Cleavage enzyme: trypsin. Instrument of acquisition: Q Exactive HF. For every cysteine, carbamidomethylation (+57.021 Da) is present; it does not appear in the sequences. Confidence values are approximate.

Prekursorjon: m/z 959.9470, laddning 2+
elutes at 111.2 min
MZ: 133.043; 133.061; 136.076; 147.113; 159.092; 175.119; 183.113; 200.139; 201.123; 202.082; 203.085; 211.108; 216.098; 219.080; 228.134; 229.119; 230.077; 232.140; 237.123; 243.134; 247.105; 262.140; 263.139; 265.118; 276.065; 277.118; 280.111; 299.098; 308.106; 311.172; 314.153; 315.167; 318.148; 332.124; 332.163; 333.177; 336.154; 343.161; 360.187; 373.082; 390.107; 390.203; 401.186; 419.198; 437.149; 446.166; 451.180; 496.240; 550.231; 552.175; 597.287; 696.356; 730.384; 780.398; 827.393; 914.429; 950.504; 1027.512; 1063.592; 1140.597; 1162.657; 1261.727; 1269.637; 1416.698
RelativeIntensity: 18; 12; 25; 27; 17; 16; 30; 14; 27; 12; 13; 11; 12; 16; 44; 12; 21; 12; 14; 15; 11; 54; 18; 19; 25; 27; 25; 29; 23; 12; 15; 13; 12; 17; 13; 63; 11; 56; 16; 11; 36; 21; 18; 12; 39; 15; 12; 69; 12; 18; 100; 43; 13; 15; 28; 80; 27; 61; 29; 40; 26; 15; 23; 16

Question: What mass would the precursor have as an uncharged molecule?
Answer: Taking the proton mass 1.00728 off the m/z and then multiplying by 2 gives 1917.879 Da.

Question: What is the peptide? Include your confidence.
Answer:
- INDCFELLSMVTYADK [0.99]

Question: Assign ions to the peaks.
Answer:
- 133.043: imm. C(cam)
- 136.076: imm. Y
- 147.113: y1
- 183.113: internal LS-H2O
- 200.139: a2
- 201.123: internal LS
- 202.082: internal ND-CO
- 211.108: b2-NH3
- 219.080: internal SM
- 228.134: b2
- 230.077: internal ND
- 237.123: internal TY-CO
- 243.134: internal EL
- 262.140: y2
- 265.118: internal TY
- 276.065: internal DC
- 277.118: internal FE
- 280.111: internal CF-CO
- 308.106: internal CF
- 314.153: internal LSM-H2O
- 315.167: a3
- 318.148: internal SMV
- 332.163: internal LSM
- 333.177: y3
- 336.154: internal TYA
- 343.161: b3
- 390.107: internal NDC
- 390.203: internal FEL
- 419.198: internal SMVT
- 437.149: internal CFE
- 451.180: internal TYAD
- 496.240: y4
- 550.231: internal CFEL
- 552.175: internal DCFE
- 597.287: y5
- 696.356: y6
- 827.393: y7
- 914.429: y8
- 1027.512: y9
- 1140.597: y10
- 1269.637: y11
- 1416.698: y12

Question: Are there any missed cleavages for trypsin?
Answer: No site was missed.